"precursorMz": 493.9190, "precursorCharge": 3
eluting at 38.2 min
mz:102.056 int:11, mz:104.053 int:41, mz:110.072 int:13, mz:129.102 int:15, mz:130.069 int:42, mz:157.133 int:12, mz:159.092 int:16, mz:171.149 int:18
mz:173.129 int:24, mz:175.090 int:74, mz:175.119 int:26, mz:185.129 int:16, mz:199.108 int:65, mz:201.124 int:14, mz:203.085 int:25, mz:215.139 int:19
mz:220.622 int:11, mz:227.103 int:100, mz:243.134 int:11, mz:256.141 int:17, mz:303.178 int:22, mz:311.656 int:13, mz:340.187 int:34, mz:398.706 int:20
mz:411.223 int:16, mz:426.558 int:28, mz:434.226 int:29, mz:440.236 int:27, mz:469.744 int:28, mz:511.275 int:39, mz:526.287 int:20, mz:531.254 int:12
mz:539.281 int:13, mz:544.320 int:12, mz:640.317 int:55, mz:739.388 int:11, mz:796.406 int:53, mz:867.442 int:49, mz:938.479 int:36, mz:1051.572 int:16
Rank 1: MAPELAAGVEAHQR, 99%
Mods: none | Chemical formula: C62H102N20O20S | Mass error: +3.5 ppm | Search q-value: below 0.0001 | From protein: PF6 protein (CHLRE_10g434400v5, Q9ATK5) | Species: Chlamydomonas reinhardtii | Observed mass: 1478.735 Da
Labelled peaks:
m/z 102.056: immonium E
m/z 104.053: immonium M
m/z 110.072: immonium H
m/z 157.133: LA-CO internal
m/z 175.090: a(2)
m/z 175.119: y(1)
m/z 185.129: LA internal
m/z 199.108: PE-CO internal
m/z 203.085: b(2)
m/z 215.139: EL-CO internal
m/z 220.622: y(3)++
m/z 227.103: PE internal
m/z 243.134: EL internal
m/z 256.141: y(4)++
m/z 303.178: y(2)
m/z 311.656: y(5)-H2O++
m/z 340.187: PEL internal
m/z 398.706: y(7)++
m/z 411.223: APEL internal
m/z 426.558: y(12)+++
m/z 434.226: y(8)++
m/z 440.236: y(3)
m/z 469.744: y(9)++
m/z 511.275: y(4)
m/z 526.287: y(10)++
m/z 539.281: PELAAG internal
m/z 640.317: y(5)
m/z 739.388: y(6)
m/z 796.406: y(7)
m/z 867.442: y(8)
m/z 938.479: y(9)
m/z 1051.572: y(10)

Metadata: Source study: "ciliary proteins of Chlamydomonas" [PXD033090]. The sample originates from Chlamydomonas reinhardtii. The sample: strain: 21gr (CC-1690, mt+); genotype: wild type; material: cilia. Digested with trypsin. Mass spectrometer Q Exactive HF, fragmentation HCD.